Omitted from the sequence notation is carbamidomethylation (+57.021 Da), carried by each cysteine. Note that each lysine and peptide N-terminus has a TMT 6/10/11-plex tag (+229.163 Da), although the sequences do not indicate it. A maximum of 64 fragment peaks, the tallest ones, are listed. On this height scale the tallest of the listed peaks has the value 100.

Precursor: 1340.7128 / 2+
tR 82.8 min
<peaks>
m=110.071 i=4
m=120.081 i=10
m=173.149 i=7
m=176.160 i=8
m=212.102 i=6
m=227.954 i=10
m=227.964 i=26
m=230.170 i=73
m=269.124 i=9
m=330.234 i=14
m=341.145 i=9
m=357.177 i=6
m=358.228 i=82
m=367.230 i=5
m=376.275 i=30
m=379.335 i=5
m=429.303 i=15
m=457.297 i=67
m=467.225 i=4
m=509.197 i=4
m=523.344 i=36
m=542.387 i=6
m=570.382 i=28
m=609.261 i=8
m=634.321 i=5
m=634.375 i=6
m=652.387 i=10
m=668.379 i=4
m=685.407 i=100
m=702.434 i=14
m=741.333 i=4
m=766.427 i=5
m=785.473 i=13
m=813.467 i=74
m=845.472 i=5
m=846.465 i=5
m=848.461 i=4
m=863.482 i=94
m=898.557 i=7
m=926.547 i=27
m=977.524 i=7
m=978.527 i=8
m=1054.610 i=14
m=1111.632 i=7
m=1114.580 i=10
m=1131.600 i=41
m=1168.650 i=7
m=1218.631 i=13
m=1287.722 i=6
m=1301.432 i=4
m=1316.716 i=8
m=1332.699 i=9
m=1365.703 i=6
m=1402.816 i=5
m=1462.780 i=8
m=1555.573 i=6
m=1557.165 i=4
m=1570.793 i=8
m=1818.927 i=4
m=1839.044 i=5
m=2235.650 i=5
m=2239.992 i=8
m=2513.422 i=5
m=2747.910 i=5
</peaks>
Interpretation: QVIDQIQGGFFSPGNPNEFK, 0.99
Calculated mass: 2679.4062 Da; Mass error: +1.8 ppm; Bond coverage: 18 of 19; Organism: Drosophila melanogaster
Marked peaks:
<peaks>
m=110.071 i=4 n/a
m=120.081 i=10 immonium F
m=173.149 i=7 n/a
m=176.160 i=8 n/a
m=212.102 i=6 internal NP
m=227.954 i=10 n/a
m=227.964 i=26 n/a
m=230.170 i=73 whole tag
m=269.124 i=9 internal PGN
m=330.234 i=14 a1
m=341.145 i=9 internal PNE
m=357.177 i=6 internal IDQ
m=358.228 i=82 b1
m=367.230 i=5 n/a
m=376.275 i=30 y1
m=379.335 i=5 n/a
m=429.303 i=15 a2
m=457.297 i=67 b2
m=467.225 i=4 n/a
m=509.197 i=4 n/a
m=523.344 i=36 y2
m=542.387 i=6 a3
m=570.382 i=28 b3
m=609.261 i=8 internal PGNPNE
m=634.321 i=5 n/a
m=634.375 i=6 y3-H2O
m=652.387 i=10 y3
m=668.379 i=4 b4-NH3
m=685.407 i=100 b4
m=702.434 i=14 n/a
m=741.333 i=4 n/a
m=766.427 i=5 y4
m=785.473 i=13 a5
m=813.467 i=74 b5
m=845.472 i=5 y5-H2O
m=846.465 i=5 n/a
m=848.461 i=4 n/a
m=863.482 i=94 y5
m=898.557 i=7 a6
m=926.547 i=27 b6
m=977.524 i=7 y6
m=978.527 i=8 y6 M+1
m=1054.610 i=14 b7
m=1111.632 i=7 b8
m=1114.580 i=10 y8-NH3
m=1131.600 i=41 y8
m=1168.650 i=7 b9
m=1218.631 i=13 y9
m=1287.722 i=6 n/a
m=1301.432 i=4 n/a
m=1316.716 i=8 n/a
m=1332.699 i=9 n/a
m=1365.703 i=6 y10
m=1402.816 i=5 n/a
m=1462.780 i=8 b11
m=1555.573 i=6 n/a
m=1557.165 i=4 n/a
m=1570.793 i=8 n/a
m=1818.927 i=4 n/a
m=1839.044 i=5 n/a
m=2235.650 i=5 n/a
m=2239.992 i=8 n/a
m=2513.422 i=5 n/a
m=2747.910 i=5 n/a
</peaks>

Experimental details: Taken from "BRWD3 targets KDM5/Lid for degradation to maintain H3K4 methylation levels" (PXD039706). Organism: Drosophila melanogaster. Proteins were proteolysed with trypsin. Mass spectrometer: Orbitrap Fusion. Fragmentation method: HCD.